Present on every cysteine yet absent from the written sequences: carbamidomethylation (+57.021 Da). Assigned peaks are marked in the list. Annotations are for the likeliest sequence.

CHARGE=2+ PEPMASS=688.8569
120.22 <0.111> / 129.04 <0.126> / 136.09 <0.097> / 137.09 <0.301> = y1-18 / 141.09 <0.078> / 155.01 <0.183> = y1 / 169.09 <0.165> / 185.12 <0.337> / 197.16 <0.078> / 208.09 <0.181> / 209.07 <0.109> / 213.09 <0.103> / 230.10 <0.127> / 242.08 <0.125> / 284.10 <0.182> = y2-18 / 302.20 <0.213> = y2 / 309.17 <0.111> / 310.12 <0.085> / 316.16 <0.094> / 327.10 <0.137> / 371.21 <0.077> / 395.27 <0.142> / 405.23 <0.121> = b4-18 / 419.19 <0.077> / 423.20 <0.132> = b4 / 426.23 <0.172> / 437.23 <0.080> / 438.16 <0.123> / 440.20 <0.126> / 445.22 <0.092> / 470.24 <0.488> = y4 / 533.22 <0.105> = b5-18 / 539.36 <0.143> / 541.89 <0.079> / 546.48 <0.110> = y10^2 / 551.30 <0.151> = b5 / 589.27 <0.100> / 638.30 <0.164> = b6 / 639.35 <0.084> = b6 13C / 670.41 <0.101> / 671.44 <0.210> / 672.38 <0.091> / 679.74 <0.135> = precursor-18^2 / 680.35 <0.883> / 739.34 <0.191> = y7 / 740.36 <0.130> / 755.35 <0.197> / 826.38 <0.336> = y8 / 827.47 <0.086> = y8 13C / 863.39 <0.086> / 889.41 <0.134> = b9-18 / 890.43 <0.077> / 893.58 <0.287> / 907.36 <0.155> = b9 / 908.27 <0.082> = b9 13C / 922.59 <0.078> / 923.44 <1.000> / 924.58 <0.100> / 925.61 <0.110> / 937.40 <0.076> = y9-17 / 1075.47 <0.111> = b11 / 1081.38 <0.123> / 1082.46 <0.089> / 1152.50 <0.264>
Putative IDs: {"LGDHQSPATPAFK(+8)": 0.99}
Molecular formula: C55[13C]6H93N15[15N]2O19; Monoisotopic mass: 1375.6976 Da; Precursor error: +1.2 ppm; Intensity explained: 33%; Bond coverage: 7 of 12; Organism: Homo sapiens; Measured neutral mass: 1375.699 Da; Stretches of unproven order: L1-D3, P7-T9, P10-A11

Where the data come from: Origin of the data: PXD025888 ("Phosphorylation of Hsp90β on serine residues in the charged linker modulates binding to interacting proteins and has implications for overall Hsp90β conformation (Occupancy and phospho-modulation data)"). Sample source (organism): Homo sapiens. Analysis was carried out on Orbitrap Fusion. Fragment m/z values are accurate only to about 0.5.